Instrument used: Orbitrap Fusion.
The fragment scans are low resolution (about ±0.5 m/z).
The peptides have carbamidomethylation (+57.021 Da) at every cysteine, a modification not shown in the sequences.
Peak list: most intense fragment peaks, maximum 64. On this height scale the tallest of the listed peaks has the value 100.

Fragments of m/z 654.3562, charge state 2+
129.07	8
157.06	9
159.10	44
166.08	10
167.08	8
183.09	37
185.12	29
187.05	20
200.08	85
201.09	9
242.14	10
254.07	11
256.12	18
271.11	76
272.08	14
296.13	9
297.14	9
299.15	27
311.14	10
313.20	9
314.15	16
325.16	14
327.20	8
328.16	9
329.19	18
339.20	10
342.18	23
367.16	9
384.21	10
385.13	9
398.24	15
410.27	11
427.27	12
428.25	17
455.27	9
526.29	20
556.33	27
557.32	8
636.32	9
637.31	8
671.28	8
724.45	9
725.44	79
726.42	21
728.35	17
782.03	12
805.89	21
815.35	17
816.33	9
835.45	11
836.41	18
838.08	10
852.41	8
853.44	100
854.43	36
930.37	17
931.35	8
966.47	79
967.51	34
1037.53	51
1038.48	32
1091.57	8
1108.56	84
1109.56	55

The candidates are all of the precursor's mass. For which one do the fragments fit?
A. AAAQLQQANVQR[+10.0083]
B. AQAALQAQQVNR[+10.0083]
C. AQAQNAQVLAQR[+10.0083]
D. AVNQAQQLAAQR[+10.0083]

Choice B (AQAALQAQQVNR[+10.0083]).

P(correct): 99%
Fragment matches: 853.44 -> y_7, 200.08 -> b_2, 1108.56 -> y_10, 725.44 -> y_6, 966.47 -> y_8, 271.11 -> b_3, 1109.56 -> y_10 isotope, 1037.53 -> y_9, 183.09 -> b_2-NH3, 854.43 -> y_7 isotope, 967.51 -> y_8 isotope, 1038.48 -> y_9 isotope, 185.12 -> y_1, 299.15 -> y_2, 342.18 -> b_4, 726.42 -> y_6 isotope, 526.29 -> y_4, 836.41 -> y_7-NH3, 314.15 -> a_4, 398.24 -> y_3, 325.16 -> b_4-NH3, 427.27 -> a_5 or y_7^2, 254.07 -> b_3-NH3, 636.32 -> b_7-H2O or y_5-H2O, 455.27 -> b_5, 1091.57 -> y_10-NH3